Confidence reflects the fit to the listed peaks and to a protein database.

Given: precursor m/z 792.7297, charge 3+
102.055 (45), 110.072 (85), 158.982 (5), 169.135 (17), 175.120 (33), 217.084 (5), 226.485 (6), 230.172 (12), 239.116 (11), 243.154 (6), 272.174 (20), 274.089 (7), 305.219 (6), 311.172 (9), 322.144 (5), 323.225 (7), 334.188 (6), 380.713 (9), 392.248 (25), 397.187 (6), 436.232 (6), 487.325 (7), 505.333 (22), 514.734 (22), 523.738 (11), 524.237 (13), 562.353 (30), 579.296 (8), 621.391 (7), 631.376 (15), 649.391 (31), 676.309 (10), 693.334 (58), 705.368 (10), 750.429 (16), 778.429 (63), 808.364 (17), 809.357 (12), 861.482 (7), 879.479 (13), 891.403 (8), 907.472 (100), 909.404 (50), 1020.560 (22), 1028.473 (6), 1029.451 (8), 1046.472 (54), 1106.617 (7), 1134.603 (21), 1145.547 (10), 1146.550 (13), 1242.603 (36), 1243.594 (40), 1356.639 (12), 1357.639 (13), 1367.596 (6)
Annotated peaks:
175.120 → y1
579.296 → y4
693.334 → y5
808.364 → y6
909.404 → y7
1046.472 → y8
523.738 → y8²⁺
1145.547 → y9
1242.603 → y10
1356.639 → y11
392.248 → b1
505.333 → b2
562.353 → b3
649.391 → b4
778.429 → b5
907.472 → b6
1020.560 → b7
1134.603 → b8
676.309 → y5-NH3
891.403 → y7-H2O
1028.473 → y8-H2O
1029.451 → y8-NH3
514.734 → y8-H2O²⁺
487.325 → b2-H2O
631.376 → b4-H2O
621.391 → a4
879.479 → a6
217.084 → int SE
239.116 → int HT
311.172 → int NPV
334.188 → int PVH
102.055 → Imm-E
110.072 → Imm-H
524.237 → y8²⁺ 13C
1146.550 → y9 13C
1357.639 → y11 13C
Assignment: [TMTpro]-SLGSEEINPVHTDNFQER
Estimated confidence: 0.99
PTMs: a TMTpro tag on the N-terminus | Molecular formula: C95[13C]7H159N27[15N]2O36 | Monoisotopic mass: 2375.1678 Da | Precursor mass error: -0.2 ppm | Matched intensity: 81% | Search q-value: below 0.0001 | Source protein: Fractalkine (Cx3cl1, O35188) | Residues: 259-276 | Organism: Mus musculus | Order not fixed by the main ion series: F15-E17

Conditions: Sample: Mus musculus. Sample conditions: material: medial prefrontal cortex. Proteins were cut into peptides with trypsin. The experiment used Orbitrap Fusion Lumos as its mass spectrometer.